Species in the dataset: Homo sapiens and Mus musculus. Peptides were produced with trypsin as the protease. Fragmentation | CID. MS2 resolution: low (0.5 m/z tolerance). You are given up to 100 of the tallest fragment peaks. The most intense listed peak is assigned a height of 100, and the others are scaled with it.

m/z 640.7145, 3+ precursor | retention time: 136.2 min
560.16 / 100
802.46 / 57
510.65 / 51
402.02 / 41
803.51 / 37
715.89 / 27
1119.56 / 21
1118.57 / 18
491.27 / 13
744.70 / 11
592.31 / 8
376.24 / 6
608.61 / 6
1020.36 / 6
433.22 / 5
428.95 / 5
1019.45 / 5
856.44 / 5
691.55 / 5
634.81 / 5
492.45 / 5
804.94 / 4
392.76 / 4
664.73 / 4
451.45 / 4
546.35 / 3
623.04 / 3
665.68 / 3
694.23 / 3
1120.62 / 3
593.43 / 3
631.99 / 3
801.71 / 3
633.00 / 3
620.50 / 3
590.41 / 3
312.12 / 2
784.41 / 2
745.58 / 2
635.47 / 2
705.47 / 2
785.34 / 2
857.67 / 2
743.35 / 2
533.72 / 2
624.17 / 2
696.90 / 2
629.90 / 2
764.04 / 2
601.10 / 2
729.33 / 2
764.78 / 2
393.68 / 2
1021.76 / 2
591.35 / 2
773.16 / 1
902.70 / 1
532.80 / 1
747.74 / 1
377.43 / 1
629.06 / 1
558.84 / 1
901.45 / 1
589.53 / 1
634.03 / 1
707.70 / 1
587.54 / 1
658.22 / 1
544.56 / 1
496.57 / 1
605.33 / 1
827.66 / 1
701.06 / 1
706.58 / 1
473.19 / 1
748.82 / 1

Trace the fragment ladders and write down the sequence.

For precursor m/z 640.7145 and charge 3+: neutral mass 1919.122 Da.

For the y series, read from the C-terminus and start from water plus a proton (19.018):
y1 376.24: +357.22 = K(+229.16)
y2 491.27: +115.03 = D
y3 592.31: +101.04 = T
y4 705.47: +113.16 = L/I
y5 802.46: +96.99 = P
Gap between the last y ion and the whole peptide (MH+): 1117.67 = an open gap

With a proton (1.007) as the starting point, the b ladder from the N-terminus reads:
b 743.35: +742.34 = perhaps K(+229.16) + R, after taking off the terminal +229.16 (order unknown)
b 856.44: +113.09 = L/I
b 1019.45: +163.01 = Y
b 1118.57: +99.12 = V

What the steps support is [gap 742.34]LYVPLTDK[TMT6plex]; they leave the rest open. Each L may be isoleucine.

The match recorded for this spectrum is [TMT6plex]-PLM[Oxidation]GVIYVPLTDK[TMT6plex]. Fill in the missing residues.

Gap 742.34 -> [TMT6plex]-PLM[Oxidation]GV (742.425)
The whole peptide comes to 1919.121 Da, against 1919.122 measured.

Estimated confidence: 99%
Fragment annotation:
y1: 376.24
y1 isotope: 377.43
y5++: 402.02
y6++: 451.45
y2: 491.27
y2 isotope: 492.45
b7++: 510.65
b8++: 560.16
y3: 592.31
y3 isotope: 593.43
y4: 705.47
y4 isotope: 706.58
b11++: 715.89
b5: 743.35
y5-H2O: 784.41
y5: 802.46
y5 isotope: 803.51
b6: 856.44
b7: 1019.45
b8: 1118.57